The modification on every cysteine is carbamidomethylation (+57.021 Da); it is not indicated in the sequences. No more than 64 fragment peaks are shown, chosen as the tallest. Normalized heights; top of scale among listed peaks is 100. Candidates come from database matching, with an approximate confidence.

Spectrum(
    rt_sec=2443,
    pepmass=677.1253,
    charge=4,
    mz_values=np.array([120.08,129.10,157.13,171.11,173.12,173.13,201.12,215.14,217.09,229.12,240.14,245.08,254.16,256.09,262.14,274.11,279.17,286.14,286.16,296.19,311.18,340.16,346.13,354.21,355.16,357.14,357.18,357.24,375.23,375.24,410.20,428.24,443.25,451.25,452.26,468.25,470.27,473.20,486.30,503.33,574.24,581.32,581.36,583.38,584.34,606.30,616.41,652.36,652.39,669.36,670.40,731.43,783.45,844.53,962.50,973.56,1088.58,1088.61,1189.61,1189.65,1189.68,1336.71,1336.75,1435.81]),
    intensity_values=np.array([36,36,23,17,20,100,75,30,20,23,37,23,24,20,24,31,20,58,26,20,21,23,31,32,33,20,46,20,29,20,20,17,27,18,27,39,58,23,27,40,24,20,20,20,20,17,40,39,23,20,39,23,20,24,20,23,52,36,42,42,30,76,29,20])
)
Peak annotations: 120.08 -> imm F; 129.10 -> y1-H2O+; 201.12 -> b2+; 262.14 -> y2+; 286.14 -> internal LGD; 346.13 -> internal TDE; 357.18 -> internal GDLA; 375.23 -> y3+; 468.25 -> b5-H2O+; 486.30 -> y4-NH3+; 503.33 -> y4+; 581.32 -> b6-H2O+; 616.41 -> y5+; 652.36 -> b7-H2O+; 731.43 -> y6+; 783.45 -> b8+; 844.53 -> y7+; 973.56 -> y8+; 1088.58 -> y9+; 1189.61 -> y10+; 1336.71 -> y11+
Candidate peptides: {"SILGDLAILTDGTVFTDELDIKLDK": 0.99}
Mods: none
Formula: C121H201N27O42
Theoretical neutral mass: 2704.4422 Da
Explained intensity: 41%
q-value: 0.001
Observed mass: 2704.472 Da
Order not fixed by the main ion series: S1-I2, L3-I8, L9-V14, D24-K25

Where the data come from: The digest was prepared with trypsin.